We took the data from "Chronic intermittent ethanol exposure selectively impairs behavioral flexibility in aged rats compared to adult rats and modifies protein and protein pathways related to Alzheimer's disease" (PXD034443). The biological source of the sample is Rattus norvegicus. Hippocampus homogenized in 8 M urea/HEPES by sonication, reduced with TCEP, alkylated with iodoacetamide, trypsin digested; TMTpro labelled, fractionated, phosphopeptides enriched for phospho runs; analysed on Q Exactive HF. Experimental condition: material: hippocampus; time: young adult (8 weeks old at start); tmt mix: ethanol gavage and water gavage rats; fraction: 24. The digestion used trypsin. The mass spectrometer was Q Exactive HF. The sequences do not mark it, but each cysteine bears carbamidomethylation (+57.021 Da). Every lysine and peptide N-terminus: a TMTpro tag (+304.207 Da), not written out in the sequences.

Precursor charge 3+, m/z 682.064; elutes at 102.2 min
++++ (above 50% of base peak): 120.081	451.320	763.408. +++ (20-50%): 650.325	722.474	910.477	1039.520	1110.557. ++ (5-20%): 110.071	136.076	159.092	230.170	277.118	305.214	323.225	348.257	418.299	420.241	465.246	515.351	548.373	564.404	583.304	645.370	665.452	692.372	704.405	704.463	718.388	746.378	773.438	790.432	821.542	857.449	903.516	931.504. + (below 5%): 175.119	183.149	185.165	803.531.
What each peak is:
mz,ion
451.320,y1
564.404,y2
665.452,y3
722.474,y4
821.542,y5
465.246,b1
650.325,b3
763.408,b4
910.477,b5
1039.520,b6
1110.557,b7
704.463,y4-H2O
803.531,y5-H2O
746.378,b4-NH3
277.118,internal-FE
120.081,F immonium
305.214,cleaved tag
First choice: CANLFEALVGTLK, probability 99%
Mods: only the fixed ones | Share of listed intensity explained: 73% | Backbone bonds with an ion: 11 of 12 | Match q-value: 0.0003 | Species: Rattus norvegicus | Observed mass: 2043.170 Da | Residues whose order the peaks leave open: A2-N3